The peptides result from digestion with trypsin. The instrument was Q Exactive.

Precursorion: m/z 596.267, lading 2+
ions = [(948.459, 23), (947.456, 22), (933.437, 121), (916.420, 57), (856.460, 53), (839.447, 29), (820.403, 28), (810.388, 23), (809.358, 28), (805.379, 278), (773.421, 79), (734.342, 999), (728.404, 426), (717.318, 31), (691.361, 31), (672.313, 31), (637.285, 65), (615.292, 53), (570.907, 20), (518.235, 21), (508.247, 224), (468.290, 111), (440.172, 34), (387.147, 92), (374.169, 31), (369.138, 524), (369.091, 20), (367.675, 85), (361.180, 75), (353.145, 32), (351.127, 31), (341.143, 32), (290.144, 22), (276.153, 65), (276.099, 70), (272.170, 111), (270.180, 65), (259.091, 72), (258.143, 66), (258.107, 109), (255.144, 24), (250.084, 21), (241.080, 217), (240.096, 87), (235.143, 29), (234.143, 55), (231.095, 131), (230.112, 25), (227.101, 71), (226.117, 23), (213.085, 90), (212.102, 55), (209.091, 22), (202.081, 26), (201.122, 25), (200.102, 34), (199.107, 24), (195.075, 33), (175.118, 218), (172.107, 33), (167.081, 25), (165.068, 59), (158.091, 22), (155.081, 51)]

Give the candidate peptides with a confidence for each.
EEQAPEFADR (99%)

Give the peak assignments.
y1 = 175.12 | y2 = 290.14 | y3 = 361.18 | y4 = 508.25 | y5 = 637.29 | y6 = 734.34 | y6²⁺ = 367.68 | y7 = 805.38 | y8 = 933.44 | b2 = 259.09 | b3 = 387.15 | y1-NH3 = 158.09 | y6-NH3 = 717.32 | b2-H2O = 241.08 | b3-H2O = 369.14 | b4-H2O = 440.17 | a2 = 231.10 | internal QA-CO = 172.11 | internal PE-CO = 199.11 | internal QA = 200.10 | internal PE-H2O = 209.09 | internal PE = 227.10 | internal EQ-CO = 230.11 | internal EQ-H2O = 240.10 | internal EQ = 258.11 | internal PEF = 374.17

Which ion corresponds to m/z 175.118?
m/z 175.118 is labelled y1, which refers to the last residue (R), charge 1+.

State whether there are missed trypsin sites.
Missed sites: 0.

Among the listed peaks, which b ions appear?
b2 and b3.

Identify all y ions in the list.
y1, y2, y3, y4, y5, y6, y7 and y8.